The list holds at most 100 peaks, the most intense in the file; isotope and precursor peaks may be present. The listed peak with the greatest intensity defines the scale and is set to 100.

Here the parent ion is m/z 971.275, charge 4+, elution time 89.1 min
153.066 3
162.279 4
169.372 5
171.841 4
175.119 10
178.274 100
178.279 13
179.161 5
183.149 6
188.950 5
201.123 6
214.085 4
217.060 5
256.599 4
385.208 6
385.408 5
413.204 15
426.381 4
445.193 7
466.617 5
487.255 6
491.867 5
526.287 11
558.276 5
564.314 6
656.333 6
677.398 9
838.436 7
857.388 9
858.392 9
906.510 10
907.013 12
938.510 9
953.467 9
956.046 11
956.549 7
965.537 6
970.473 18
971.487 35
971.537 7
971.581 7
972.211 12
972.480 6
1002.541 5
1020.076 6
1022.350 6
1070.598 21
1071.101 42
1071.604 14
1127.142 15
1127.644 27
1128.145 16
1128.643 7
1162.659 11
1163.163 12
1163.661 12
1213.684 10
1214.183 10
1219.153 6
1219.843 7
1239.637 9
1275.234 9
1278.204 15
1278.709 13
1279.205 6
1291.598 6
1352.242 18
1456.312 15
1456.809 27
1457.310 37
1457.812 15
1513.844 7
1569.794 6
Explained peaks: no assignments
Peptide call: none found
Neutral mass: 3881.071 Da

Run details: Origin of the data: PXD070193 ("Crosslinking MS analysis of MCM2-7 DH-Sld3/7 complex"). Material from Saccharomyces cerevisiae was analysed. The peptides come from proteins digested with trypsin. The experiment used Orbitrap Fusion Lumos as its mass spectrometer.